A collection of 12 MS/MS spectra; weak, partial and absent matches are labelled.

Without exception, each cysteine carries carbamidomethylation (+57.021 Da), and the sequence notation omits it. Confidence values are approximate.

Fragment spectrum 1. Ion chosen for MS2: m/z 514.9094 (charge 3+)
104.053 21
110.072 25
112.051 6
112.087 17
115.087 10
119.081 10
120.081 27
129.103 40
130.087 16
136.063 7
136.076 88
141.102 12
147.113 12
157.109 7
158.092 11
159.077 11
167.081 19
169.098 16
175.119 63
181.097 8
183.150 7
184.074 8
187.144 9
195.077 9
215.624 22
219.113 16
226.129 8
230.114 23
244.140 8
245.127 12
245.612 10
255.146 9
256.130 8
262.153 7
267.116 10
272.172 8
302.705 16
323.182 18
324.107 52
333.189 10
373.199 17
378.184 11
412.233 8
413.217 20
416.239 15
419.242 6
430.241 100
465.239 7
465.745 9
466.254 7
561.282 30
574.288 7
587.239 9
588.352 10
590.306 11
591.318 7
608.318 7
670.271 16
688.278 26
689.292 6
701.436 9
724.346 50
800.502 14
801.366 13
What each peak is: M immonium 104.053, R-NH3 immonium 112.087, Y immonium 136.076, internal PA-CO 141.102, y1-H2O 157.109, y1-NH3 158.092, internal AS 159.077, internal PA 169.098, y1 175.119, y4(2+) 215.624, b2-H3PO4 226.129, y2-H2O 244.140, y2-NH3 245.127, internal PAS 256.130, y2 262.153, b3-H3PO4 323.182, b2 324.107, y3 333.189, y4-H2O 412.233, y4-NH3 413.217, y4 430.241, y5 561.282, b5-H2O 587.239, b6-H3PO4 608.318, b6-H2O 688.278, y6 724.346, b7-H2O 801.366
Assignment: RS(+79.97)PPSTIYMPASR
How sure: 95%
Also possible: RSPPS(+79.97)TIYMPASR (confidence 5%)
Same sequence; the site is what is uncertain.
Observed mass: 1541.706 Da

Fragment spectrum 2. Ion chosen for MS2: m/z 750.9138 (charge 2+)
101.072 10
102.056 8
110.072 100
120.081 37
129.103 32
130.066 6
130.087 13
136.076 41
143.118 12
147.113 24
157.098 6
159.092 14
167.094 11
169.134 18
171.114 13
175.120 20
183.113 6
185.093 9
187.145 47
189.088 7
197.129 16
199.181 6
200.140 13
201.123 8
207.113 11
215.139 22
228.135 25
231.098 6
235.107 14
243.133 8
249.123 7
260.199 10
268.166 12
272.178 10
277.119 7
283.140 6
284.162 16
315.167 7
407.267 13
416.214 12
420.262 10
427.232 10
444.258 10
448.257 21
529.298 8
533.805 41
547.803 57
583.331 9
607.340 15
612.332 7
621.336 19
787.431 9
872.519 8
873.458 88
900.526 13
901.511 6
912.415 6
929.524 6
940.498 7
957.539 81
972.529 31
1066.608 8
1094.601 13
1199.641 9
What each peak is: F immonium 120.081, y1 175.120, b2 189.088, internal PNA 283.140, b3-H2O 284.162, internal SIN 315.167, b4 416.214, y4-NH3 427.232, y4 444.258, b5 529.298, y8 873.458, y9 972.529
Assignment: TSINIVPNAFPATR
How sure: 99%
Observed mass: 1499.813 Da

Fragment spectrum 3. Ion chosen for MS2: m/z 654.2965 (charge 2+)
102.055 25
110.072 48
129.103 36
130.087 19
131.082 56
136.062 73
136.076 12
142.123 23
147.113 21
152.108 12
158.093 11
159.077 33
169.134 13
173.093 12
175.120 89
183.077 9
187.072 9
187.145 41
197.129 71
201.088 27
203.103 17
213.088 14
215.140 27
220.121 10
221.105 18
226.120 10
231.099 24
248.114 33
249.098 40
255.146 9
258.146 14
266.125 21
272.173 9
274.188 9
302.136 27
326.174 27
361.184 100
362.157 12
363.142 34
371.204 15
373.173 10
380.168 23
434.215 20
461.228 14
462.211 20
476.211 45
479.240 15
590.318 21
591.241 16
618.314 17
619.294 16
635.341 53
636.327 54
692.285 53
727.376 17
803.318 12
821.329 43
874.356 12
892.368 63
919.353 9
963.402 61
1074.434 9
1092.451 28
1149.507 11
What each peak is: E immonium 102.055, H immonium 110.072, y1-H2O 129.103, y1-NH3 130.087, a2 131.082, Y immonium 136.076, y1 147.113, b2 159.077, y2-H2O 258.146, y5 590.318, y6 727.376, b9 919.353, y10 1149.507
Assignment: SADGSYHSNLEK
How sure: 90%
Observed mass: 1306.578 Da
Further peaks fit a co-eluting peptide: LTEAAETDDGER [z=2] - y1 175.120, b2 215.140, y3 361.184, y4 476.211, y5 591.241, y6 692.285, y7 821.329, y8 892.368, y9 963.402, y10 1092.451

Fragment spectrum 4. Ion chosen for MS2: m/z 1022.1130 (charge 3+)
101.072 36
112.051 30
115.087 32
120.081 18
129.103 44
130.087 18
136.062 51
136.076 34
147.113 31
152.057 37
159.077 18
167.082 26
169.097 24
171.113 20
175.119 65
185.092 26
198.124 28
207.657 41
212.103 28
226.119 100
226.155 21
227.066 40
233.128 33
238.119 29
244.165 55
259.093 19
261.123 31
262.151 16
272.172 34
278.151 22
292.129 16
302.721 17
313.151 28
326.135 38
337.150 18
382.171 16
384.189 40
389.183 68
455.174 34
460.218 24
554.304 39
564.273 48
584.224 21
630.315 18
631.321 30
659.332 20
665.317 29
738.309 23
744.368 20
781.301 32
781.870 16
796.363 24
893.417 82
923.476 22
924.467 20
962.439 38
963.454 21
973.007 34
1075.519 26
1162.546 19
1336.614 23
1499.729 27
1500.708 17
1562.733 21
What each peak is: Q immonium 101.072, Y immonium 136.076, y1 175.119, y2 262.151, internal PQS 313.151, internal PSAQ 384.189, internal PYQ 389.183, y4-NH3 460.218, y5 564.273, y6 665.317, b6 738.309, y7 796.363, y8 893.417, y9-H3PO4 962.439, y10-H3PO4 1075.519, y11-H3PO4 1162.546, y13-H3PO4 1336.614
Assignment: YDPYQAGLNPSAQPQSSSIS(+79.97)PMTSSQSR
How sure: 90%
Observed mass: 3063.317 Da

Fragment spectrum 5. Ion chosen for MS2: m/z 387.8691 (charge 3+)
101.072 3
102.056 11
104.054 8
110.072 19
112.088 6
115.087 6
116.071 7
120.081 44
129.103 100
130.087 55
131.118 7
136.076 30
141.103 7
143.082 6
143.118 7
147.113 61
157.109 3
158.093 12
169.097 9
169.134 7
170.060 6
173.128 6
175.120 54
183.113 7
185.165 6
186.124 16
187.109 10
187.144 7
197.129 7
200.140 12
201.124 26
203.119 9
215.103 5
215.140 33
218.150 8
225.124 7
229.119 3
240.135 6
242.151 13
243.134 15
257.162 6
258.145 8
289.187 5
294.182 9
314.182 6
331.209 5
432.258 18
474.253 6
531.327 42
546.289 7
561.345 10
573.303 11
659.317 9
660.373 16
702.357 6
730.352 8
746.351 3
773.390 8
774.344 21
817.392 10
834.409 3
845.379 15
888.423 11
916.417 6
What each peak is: E immonium 102.056, M immonium 104.054, R-NH3 immonium 112.088, y1-H2O 129.103, y1-NH3 130.087, y1 147.113, a2 187.109, y2-H2O 200.140, y2-NH3 201.124, b2 215.103, y2 218.150, y3 289.187, y8(2+) 474.253, y7-NH3 817.392, y7 834.409
Assignment: VDLMREEAAK
How sure: 99%
Observed mass: 1160.585 Da

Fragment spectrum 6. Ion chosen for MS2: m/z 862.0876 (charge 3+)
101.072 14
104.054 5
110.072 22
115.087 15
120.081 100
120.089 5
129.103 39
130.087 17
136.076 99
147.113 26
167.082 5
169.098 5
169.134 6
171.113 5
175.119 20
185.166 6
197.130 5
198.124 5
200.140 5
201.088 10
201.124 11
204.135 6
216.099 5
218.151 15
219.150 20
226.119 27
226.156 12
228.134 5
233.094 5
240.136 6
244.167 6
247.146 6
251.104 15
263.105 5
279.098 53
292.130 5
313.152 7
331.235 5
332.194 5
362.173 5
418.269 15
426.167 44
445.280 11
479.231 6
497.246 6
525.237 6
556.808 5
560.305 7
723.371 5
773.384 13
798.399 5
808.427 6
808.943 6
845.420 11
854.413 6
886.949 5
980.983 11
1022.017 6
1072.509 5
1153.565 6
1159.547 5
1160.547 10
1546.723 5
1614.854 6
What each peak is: Q immonium 101.072, H immonium 110.072, F immonium 120.081, y1-H2O 129.103, y1-NH3 130.087, Y immonium 136.076, y1 147.113, internal GI 171.113, y2-H2O 200.140, y2-NH3 201.124, internal QS 216.099, y2 218.151, internal FV-CO 219.150, internal GGI 228.134, internal FV 247.146, a2 251.104, internal DF 263.105, b2 279.098, internal YQ 292.130, y3 331.235, internal DFV 362.173, y4 418.269, b3 426.167, b4 525.237, y14(2+) 773.384, y17(2+) 886.949, y19(2+) 980.983, y20-NH3(2+) 1022.017, y10 1153.565, b15 1546.723
Assignment: YDFVVTSGGIGPTHDDITYQSIAK
How sure: 99%
Observed mass: 2583.241 Da

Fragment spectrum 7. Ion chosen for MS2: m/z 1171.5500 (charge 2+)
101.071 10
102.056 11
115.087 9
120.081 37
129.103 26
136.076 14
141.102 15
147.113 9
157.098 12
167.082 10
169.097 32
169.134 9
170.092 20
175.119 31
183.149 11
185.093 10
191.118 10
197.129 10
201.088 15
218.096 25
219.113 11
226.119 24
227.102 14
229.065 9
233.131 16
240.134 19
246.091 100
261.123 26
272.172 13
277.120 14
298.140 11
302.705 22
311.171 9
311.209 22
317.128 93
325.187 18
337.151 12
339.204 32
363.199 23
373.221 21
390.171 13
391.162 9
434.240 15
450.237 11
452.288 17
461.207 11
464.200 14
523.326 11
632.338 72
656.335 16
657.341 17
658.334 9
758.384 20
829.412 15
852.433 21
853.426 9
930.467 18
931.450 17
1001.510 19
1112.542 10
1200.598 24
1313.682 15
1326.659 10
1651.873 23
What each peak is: Q immonium 101.071, E immonium 102.056, F immonium 120.081, internal PA-CO 141.102, internal PA 169.097, y1 175.119, internal AF-CO 191.118, a2 218.096, internal AF 219.113, internal PAG 226.119, internal EP 227.102, b2-NH3 229.065, b2 246.091, internal FE 277.120, internal EPA 298.140, b3 317.128, internal PAGL 339.204, y3 363.199, y4 434.240, internal PAGLI 452.288, b4 464.200, internal PAGLIA 523.326, y6 632.338, y14-H3PO4(2+) 657.341, y8-H3PO4 758.384, y9-H3PO4 829.412, y10-H3PO4 930.467, y11-H3PO4 1001.510, y13-H3PO4 1200.598, y14-H3PO4 1313.682, y18-H3PO4 1651.873
Assignment: NMAFEPAGLIAQATAGS(+79.97)PTASTR
How sure: 99%
Observed mass: 2341.085 Da

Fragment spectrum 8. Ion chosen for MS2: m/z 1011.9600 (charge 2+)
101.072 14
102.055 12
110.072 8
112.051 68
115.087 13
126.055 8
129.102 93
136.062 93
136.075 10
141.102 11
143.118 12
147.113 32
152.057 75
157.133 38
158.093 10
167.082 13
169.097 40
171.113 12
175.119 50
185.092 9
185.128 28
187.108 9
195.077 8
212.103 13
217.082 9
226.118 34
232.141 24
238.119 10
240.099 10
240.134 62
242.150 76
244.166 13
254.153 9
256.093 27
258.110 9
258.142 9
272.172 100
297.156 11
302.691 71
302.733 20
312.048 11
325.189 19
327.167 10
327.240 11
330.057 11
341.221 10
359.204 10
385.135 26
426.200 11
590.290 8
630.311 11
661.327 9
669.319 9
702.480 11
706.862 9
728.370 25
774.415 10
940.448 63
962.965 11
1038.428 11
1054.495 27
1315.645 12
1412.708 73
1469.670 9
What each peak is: E immonium 102.055, y1-NH3 158.093, y1 175.119, y2 232.141, b3-H3PO4 256.093, b4-H3PO4 385.135, y6 590.290, y7 661.327, y15(2+) 706.862, y8 774.415, p-H3PO4(2+) 962.965, y15 1412.708
Assignment: S(+79.97)ADEKPAANDAVLASAAEGR
How sure: 90%
Observed mass: 2021.905 Da

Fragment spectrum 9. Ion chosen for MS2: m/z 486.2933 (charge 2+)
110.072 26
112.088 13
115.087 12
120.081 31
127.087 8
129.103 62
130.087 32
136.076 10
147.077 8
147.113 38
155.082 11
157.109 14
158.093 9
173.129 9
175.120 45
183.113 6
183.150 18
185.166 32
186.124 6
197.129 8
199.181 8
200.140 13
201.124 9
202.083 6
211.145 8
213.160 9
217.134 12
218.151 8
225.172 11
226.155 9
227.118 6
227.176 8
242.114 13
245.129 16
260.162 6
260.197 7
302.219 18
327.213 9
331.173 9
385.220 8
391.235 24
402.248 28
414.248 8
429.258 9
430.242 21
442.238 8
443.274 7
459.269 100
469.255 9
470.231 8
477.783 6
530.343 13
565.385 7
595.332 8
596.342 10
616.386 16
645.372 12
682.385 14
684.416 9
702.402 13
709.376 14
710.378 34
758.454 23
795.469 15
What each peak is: R-NH3 immonium 112.088, y1-H2O 157.109, y1-NH3 158.093, y1 175.120, y4-NH3(2+) 245.129, p-NH3(2+) 477.783, b5 565.385, y6 702.402
Assignment: RLPVVMTR
How sure: 80%
Observed mass: 970.572 Da

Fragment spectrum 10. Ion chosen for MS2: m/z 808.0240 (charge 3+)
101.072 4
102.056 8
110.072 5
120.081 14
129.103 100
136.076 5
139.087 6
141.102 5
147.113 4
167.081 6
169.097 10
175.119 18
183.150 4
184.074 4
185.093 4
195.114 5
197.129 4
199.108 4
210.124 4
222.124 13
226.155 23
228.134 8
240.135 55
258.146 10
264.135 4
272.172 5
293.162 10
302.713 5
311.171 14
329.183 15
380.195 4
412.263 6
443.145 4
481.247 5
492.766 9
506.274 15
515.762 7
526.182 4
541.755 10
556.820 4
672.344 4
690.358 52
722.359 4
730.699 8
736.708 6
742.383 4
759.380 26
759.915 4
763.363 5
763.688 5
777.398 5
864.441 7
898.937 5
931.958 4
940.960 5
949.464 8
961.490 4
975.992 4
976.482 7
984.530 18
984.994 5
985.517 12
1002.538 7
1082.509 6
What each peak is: a1 102.056, F immonium 120.081, internal PS-H2O 167.081, y1 175.119, internal PS 185.093, internal KP 226.155, b2-H2O 240.135, b2 258.146, b3-H2O 311.171, b3 329.183, y7-H3PO4(2+) 380.195, y9-H3PO4(2+) 492.766, y4 506.274, y9(2+) 541.755, y10-H3PO4(2+) 556.820, y6-H2O 672.344, y6 690.358, y7-H3PO4 759.380, y15-H3PO4(2+) 864.441, y9-H3PO4 984.530, y9 1082.509
Assignment: EKATS(+79.97)DEEIEKPKS(+79.97)PSPFSR
How sure: 70%
Also possible: EKAT(+79.97)SDEEIEKPKS(+79.97)PSPFSR (confidence 15%)
Same sequence; the site is what is uncertain.
Observed mass: 2421.050 Da

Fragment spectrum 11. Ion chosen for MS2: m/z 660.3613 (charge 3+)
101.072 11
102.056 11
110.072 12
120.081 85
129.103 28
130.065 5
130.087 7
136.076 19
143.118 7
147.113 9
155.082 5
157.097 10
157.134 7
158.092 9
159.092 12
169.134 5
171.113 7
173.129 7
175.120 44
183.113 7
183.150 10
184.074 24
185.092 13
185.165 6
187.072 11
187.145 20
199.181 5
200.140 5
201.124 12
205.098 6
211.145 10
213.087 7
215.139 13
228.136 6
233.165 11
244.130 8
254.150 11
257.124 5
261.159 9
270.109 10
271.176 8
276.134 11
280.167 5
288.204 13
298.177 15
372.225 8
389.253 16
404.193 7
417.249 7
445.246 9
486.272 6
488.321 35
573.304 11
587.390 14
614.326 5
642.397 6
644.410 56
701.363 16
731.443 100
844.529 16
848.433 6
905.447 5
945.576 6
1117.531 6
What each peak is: Q immonium 101.072, E immonium 102.056, F immonium 120.081, a2 157.097, y1-NH3 158.092, internal LS-CO 173.129, y1 175.120, internal LS-H2O 183.113, internal PL-CO 183.150, b2 185.092, internal GE 187.072, internal TL-CO 187.145, internal LS 201.124, internal FG 205.098, internal PL 211.145, internal TL 215.139, internal LF-CO 233.165, internal SGV 244.130, internal QQ 257.124, internal LF 261.159, y2-NH3 271.176, internal FQ 276.134, b3-H2O 280.167, y2 288.204, b3 298.177, y3-NH3 372.225, y3 389.253, internal FQQ 404.193, a4 417.249, b4 445.246, internal PLFQ 486.272, y4 488.321, b5 573.304, y5 587.390, y6 644.410, b6 701.363, y7 731.443, y8 844.529, b7 848.433, b8 905.447, y9 945.576, b10-H2O 1117.531
Assignment: SPLFQQFGETLSGVVTIR
How sure: 99%
Observed mass: 1978.062 Da

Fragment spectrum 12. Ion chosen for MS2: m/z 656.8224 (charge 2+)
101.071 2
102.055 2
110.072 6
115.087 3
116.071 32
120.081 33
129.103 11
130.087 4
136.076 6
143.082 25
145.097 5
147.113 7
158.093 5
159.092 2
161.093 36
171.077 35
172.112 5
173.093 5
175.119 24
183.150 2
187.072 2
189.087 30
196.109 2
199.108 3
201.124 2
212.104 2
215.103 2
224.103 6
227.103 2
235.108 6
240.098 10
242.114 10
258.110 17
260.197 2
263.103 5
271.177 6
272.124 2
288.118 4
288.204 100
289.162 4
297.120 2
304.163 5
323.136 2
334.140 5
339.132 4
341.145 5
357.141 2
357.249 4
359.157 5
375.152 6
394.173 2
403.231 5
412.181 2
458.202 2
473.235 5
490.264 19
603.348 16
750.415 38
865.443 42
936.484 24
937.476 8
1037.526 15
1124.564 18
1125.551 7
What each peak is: F immonium 120.081, internal TA-CO 145.097, y1-NH3 158.093, a2 161.093, b2-H2O 171.077, internal TA 173.093, y1 175.119, internal AD 187.072, b2 189.087, internal IS 201.124, internal DF-CO 235.108, b3-H2O 258.110, internal DF 263.103, y2-NH3 271.177, internal TAD 288.118, y2 288.204, internal ADF 334.140, b4-H2O 359.157, internal STAD 375.152, y3 403.231, y4-NH3 473.235, y4 490.264, y5 603.348, y6 750.415, y7 865.443, y8 936.484, y9 1037.526, y10 1124.564
Assignment: STSTADFISDLR
How sure: 99%
Observed mass: 1311.630 Da

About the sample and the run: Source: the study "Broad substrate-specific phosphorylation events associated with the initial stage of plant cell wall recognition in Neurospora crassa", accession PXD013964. Source organism: Neurospora crassa. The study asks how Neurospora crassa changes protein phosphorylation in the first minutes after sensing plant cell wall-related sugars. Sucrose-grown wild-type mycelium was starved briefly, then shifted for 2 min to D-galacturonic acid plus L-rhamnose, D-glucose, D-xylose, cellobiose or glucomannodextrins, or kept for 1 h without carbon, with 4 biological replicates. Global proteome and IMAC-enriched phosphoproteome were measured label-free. Protease for the digest: trypsin. MS instrument: Q Exactive.